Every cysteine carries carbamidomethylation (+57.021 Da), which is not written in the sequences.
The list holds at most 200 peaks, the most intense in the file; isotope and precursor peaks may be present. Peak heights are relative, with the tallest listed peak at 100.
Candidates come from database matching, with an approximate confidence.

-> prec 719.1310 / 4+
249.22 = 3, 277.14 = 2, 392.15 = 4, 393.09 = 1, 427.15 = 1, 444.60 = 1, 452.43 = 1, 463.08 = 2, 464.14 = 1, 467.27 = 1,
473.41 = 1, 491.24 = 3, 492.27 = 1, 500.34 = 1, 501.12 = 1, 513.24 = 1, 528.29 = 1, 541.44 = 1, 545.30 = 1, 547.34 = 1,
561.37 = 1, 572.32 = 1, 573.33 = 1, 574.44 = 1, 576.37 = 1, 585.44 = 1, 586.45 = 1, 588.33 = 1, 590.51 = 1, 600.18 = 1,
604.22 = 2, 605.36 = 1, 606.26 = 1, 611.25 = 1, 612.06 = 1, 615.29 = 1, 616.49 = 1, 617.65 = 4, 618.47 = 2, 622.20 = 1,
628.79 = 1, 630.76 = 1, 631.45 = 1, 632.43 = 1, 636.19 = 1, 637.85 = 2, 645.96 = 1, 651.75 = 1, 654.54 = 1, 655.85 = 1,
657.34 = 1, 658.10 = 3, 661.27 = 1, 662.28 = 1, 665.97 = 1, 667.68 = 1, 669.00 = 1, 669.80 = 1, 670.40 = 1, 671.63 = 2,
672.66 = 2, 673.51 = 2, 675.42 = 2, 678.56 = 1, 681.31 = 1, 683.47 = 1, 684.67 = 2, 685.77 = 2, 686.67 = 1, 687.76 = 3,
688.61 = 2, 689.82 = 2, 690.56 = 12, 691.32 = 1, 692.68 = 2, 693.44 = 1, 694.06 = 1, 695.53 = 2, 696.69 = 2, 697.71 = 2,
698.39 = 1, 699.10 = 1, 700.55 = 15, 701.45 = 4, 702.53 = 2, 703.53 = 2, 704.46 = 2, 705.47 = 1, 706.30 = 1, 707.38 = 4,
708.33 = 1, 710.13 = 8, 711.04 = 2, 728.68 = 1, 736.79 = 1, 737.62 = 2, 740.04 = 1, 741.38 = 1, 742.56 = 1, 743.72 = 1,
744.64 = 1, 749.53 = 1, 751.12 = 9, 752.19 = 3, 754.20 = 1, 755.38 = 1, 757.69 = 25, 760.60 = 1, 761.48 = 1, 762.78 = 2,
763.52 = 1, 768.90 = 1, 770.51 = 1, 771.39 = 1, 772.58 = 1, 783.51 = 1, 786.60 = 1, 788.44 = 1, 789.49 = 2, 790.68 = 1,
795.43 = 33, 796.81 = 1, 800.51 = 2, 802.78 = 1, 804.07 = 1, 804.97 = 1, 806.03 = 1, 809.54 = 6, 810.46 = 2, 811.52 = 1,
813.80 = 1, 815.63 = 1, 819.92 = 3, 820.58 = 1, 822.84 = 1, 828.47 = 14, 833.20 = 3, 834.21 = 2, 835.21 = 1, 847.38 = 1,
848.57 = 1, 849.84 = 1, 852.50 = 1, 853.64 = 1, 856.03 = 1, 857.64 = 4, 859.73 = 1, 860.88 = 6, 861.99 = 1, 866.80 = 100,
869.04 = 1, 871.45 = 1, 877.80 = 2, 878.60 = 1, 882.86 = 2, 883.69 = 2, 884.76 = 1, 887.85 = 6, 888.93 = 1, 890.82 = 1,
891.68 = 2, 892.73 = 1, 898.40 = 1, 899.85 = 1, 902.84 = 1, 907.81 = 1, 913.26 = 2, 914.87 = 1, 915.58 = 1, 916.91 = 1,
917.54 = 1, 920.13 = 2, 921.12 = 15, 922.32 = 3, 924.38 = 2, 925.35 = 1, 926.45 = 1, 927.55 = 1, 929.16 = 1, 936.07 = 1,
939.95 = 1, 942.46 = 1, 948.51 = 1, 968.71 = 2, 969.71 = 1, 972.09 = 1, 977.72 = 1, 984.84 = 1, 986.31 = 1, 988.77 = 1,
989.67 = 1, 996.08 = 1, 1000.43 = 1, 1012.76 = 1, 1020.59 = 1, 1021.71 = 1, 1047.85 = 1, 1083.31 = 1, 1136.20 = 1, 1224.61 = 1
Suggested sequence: LYDVIVSLKENVTPVYDRHELNEK
Chance of being right: 99%
Monoisotopic mass: 2872.4971 Da
Error: -0.8 ppm
Share of listed intensity explained: 48%
From protein: 4-hydroxy-tetrahydrodipicolinate reductase (dapB, A6QGU7)
Location: 150-173
Neutral mass: 2872.495 Da
Peak assignments:
* 249.22 = a(2)
* 277.14 = b(2)
* 392.15 = b(3)
* 393.09 = b(3) isotope
* 491.24 = b(4)
* 492.27 = b(4) isotope
* 695.53 = y(17)^3+
* 700.55 = y(11)^2+
* 751.12 = y(12)^2+
* 757.69 = y(19)^3+
* 795.43 = y(20)^3+
* 828.47 = y(21)^3+
* 857.64 = y(14)^2+
* 866.80 = y(22)^3+ or b(22)^3+
* 921.12 = y(23)^3+

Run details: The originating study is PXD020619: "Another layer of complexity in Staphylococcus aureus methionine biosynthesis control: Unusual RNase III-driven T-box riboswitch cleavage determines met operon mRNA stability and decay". The origin of the sample is Staphylococcus aureus subsp. aureus str. Newman. Recorded for this sample: strain: Newman; material: cells; medium: chemically defined medium without methionine; treatment: methionine addition after methionine deprivation; dose: 10 mM methionine; time: 60 min after methionine addition; method: Orbitrap Elite, label-free. Digestion enzyme: trypsin. Spectra were acquired by CID fragmentation. MS2 resolution: low (0.5 m/z tolerance).